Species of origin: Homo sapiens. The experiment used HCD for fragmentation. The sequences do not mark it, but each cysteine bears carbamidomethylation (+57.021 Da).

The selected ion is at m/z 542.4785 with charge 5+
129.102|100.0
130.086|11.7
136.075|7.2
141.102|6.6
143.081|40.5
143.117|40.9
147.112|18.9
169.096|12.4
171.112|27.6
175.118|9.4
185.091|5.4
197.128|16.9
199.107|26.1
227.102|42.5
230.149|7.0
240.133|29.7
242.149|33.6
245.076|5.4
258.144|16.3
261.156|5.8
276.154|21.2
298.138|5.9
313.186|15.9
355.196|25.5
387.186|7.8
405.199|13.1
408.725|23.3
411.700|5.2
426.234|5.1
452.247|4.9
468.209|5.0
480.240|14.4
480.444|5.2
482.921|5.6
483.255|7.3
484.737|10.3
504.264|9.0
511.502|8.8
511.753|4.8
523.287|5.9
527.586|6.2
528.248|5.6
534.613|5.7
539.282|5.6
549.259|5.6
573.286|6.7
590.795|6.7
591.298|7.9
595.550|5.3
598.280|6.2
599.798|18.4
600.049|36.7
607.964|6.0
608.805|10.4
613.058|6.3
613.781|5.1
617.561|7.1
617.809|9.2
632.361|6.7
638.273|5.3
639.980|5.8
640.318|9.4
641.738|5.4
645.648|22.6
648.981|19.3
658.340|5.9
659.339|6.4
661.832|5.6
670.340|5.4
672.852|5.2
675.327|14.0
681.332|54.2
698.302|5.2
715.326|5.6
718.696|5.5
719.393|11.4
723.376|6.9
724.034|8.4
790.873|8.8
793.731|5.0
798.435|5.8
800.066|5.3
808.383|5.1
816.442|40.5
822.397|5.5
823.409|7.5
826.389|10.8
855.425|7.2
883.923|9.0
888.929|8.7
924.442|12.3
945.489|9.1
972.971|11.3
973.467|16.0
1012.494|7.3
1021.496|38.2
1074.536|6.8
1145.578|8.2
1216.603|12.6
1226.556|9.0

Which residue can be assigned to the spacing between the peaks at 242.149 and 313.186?
Difference 71.037, in line with alanine (A) (residue mass 71.037).

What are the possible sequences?
AAVAPEKPPASDETKAAEEPSKVEEK
Chance of being right: 0.99

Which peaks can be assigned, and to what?
y1-H2O+ = 129.102, y1-NH3+ = 130.086, int(AP-CO) = 141.102, b2+ = 143.081, int(AV-CO) = 143.117, y1+ = 147.112, int(AP) = 169.096, int(AV) = 171.112, int(PS) = 185.091, int(PE-CO) = 199.107, int(PE) = 227.102, int(TK) = 230.149, b3+ = 242.149, int(DE) = 245.076, y2-H2O+ = 258.144, y2+ = 276.154, int(APE) = 298.138, b4+ = 313.186, int(PEK) = 355.196, y3-H2O+ = 387.186, y3+ = 405.199, y7++ = 408.725, int(APEK) = 426.234, int(PEKP) = 452.247, int(PPASD) = 468.209, y4+ = 504.264, b6+ = 539.282, y10++ = 573.286, y11-H2O++ = 599.798, y11++ = 608.805, y5+ = 632.361, y18+++ = 648.981, int(PSKVEE) = 670.340, y12++ = 672.852, y19+++ = 681.332, y6+ = 719.393, y13++ = 723.376, y20+++ = 724.034, y7-H2O+ = 798.435, y7+ = 816.442, y16++ = 888.929, y17++ = 924.442, y8+ = 945.489, y18++ = 972.971, y18++ iso1 = 973.467, y19-H2O++ = 1012.494, y19++ = 1021.496, y9+ = 1074.536, y10+ = 1145.578, y11+ = 1216.603

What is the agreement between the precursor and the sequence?
m/z (calc) = 542.4783; error = +0.3 ppm.

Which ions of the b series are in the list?
b2, b3, b4 and b6.

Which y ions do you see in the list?
y1, y2, y3, y4, y5, y6, y7, y8, y9, y10, y11, y12, y13, y16, y17, y18, y19 and y20.

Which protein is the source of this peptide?
Myristoylated alanine-rich C-kinase substrate (MARCKS, P29966), residues 242 to 267.